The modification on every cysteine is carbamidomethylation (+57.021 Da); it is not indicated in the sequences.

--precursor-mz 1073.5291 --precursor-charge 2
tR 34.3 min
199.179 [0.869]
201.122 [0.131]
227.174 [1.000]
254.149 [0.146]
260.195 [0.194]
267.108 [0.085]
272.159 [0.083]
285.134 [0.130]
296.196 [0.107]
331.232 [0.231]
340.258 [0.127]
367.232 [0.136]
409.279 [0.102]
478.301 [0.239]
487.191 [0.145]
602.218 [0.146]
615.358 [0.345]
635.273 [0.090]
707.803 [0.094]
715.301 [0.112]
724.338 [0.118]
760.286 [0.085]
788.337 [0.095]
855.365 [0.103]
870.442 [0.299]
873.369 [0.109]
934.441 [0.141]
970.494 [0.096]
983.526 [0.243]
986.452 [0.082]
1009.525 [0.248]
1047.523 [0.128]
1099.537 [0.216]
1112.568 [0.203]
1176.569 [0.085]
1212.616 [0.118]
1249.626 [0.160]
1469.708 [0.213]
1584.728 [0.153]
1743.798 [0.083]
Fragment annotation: {"227.174": "b2+", "199.179": "a2+", "615.358": "y5+", "870.442": "y8-CH4SO+", "983.526": "y9-CH4SO+", "478.301": "y4+", "331.232": "y3+", "1099.537": "b10+", "1469.708": "y13-CH4SO+", "1112.568": "y10-CH4SO+", "260.195": "y2+", "1249.626": "y11-CH4SO+", "1584.728": "y14-CH4SO+", "254.149": "internal-LSA-H2O", "487.191": "internal-GYHE", "934.441": "y8+", "201.122": "internal-LS", "285.134": "internal-HF", "1047.523": "y9+", "340.258": "b3+", "1212.616": "b11+", "409.279": "b4-H2O+", "970.494": "b9+", "1176.569": "y10+", "267.108": "internal-HE", "272.159": "internal-LSA"}
Peptide: LLLSAN(+0.98)GYHEIGM(+15.99)DHFALK
Certainty: 85%
Molecular formula: C97H148N24O29S
Theoretical neutral mass: 2145.0565 Da
Protein: Coproporphyrinogen-III oxidase (Fjoh_2542, A5FGU6)
Species: Flavobacterium johnsoniae

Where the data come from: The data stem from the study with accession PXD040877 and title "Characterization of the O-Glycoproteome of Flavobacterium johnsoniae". Material from Flavobacterium johnsoniae UW101 was analysed. Conditions of this sample: strain: UW101; material: soluble fraction; extract: SDS-PAGE gel bands, trypsin digest. Digestion protease: trypsin. Data acquired on Orbitrap Fusion Lumos.